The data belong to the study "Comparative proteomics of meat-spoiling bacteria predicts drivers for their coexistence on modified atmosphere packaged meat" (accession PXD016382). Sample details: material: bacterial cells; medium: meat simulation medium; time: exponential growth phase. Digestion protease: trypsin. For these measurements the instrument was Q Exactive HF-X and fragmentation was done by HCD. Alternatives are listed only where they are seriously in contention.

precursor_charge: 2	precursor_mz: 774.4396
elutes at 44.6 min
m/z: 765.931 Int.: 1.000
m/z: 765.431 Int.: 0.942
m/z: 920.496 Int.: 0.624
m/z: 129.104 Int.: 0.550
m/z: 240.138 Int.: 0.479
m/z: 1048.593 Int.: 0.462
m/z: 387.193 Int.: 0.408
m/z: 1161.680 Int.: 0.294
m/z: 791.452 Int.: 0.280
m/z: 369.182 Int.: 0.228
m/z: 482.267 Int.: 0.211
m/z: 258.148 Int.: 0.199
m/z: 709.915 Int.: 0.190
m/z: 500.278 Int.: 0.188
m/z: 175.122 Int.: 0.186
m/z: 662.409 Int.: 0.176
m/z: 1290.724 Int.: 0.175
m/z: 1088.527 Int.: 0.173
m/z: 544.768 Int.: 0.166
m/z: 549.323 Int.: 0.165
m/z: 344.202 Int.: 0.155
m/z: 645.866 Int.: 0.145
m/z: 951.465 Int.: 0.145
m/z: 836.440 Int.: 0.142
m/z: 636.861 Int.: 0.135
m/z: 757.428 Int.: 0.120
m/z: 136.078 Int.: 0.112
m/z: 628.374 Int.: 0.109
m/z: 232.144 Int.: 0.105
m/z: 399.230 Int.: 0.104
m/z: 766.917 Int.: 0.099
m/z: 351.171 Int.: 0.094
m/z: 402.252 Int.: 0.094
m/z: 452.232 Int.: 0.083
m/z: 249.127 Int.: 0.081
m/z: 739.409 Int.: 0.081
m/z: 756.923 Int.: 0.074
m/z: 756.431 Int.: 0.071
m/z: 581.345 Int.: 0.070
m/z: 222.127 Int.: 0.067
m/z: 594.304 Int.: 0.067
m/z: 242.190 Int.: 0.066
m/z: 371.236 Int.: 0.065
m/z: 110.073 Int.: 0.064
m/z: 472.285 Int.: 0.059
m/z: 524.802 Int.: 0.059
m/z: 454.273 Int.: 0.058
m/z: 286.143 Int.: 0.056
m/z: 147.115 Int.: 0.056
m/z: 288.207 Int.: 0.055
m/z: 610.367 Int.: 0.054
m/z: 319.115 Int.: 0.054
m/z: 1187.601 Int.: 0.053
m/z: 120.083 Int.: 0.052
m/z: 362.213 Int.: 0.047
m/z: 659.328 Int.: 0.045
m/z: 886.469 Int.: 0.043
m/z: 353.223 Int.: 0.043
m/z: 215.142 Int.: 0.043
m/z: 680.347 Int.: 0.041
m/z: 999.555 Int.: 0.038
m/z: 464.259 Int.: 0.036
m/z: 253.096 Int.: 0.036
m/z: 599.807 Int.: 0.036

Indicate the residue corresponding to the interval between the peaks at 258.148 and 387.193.
The observed gap, 129.045, agrees with the residue mass of glutamate (E), 129.043.

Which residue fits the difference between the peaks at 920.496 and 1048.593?
With a residue mass of 128.095, lysine (K) matches the gap of 128.097.

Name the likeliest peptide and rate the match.
EKELKEELFNLR
P(correct): 99%

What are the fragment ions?
immonium F at 120.08, y1 at 175.12, b2-H2O at 240.14, int(LK) at 242.19, b2 at 258.15, y2 at 288.21, int(KEL-H2O) at 353.22, b3-H2O at 369.18, int(KEL) at 371.24, b3 at 387.19, y3 at 402.25, a4 at 472.29, b4-H2O at 482.27, b4 at 500.28, y8²⁺ at 524.80, y4 at 549.32, y9²⁺ at 581.35, b5-H2O at 610.37, b5 at 628.37, y10-H2O²⁺ at 636.86, y10²⁺ at 645.87, y5 at 662.41, y11²⁺ at 709.92, b6-H2O at 739.41, precursor-H2O²⁺ at 765.43, precursor-H2O²⁺ isotope at 765.93, y6 at 791.45, b7 at 886.47, y7 at 920.50, b8 at 999.56, y8 at 1048.59, y9 at 1161.68, y10 at 1290.72